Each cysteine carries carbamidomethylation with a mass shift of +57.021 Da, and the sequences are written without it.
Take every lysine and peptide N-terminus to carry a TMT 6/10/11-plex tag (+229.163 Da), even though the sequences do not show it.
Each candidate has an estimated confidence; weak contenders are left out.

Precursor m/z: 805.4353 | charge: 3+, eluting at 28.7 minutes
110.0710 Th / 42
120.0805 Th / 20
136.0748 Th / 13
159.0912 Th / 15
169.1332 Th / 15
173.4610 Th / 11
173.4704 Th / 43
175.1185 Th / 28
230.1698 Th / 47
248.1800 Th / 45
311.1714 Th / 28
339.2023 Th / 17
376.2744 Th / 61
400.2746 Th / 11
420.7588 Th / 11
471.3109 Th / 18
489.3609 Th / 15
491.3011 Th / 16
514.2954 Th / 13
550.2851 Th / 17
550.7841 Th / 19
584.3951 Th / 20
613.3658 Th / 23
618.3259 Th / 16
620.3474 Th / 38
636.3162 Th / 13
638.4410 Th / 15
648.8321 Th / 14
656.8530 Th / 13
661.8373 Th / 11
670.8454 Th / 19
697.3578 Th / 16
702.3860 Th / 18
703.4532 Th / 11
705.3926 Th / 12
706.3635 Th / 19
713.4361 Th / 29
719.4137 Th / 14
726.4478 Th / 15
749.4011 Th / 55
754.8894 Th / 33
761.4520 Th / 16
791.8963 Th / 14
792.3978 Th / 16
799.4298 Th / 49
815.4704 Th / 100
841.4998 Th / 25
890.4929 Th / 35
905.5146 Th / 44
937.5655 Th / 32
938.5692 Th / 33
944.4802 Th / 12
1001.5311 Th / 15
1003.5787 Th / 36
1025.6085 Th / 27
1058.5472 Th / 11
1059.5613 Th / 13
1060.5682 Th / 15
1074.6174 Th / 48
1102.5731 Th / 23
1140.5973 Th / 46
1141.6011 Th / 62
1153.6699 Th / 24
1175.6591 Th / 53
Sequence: AVAIEQCTHTALETVSLVSR
Match probability: 99%
Monoisotopic mass: 2413.2838 Da
Precursor mass error: +0.1 ppm
Intensity explained: 34%
Backbone bonds with an ion: 13 of 19
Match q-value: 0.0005
Protein's organism: Chaetomium thermophilum
Precursor neutral mass: 2413.284 Da
Order not shown by the fragments: A1-V2, T14-S19
Marked peaks:
110.0710,imm(H)
175.1185,y1
230.1698,intact tag
400.2746,b2
471.3109,b3
584.3951,b4
661.8373,b10-H2O(2+)
670.8454,b10(2+)
697.3578,b11-H2O(2+)
706.3635,b11(2+)
713.4361,b5
761.4520,y7
799.4298,prec-H2O(3+)
841.4998,b6
890.4929,y8
1001.5311,b7
1003.5787,y9
1074.6174,y10
1102.5731,b8
1175.6591,y11

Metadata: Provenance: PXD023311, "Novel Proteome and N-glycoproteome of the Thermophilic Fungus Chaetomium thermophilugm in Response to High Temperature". Species sampled: Thermochaetoides thermophila. Recorded for this sample: strain: CGMCC 3.17990; material: mycelium; medium: CCM medium; time: 3 days growth; temperature: 30, 50 and 55 °C mixed in one TMT set; fraction: 11. Digestion was done with trypsin. Run on Q Exactive Plus, fragmented with HCD.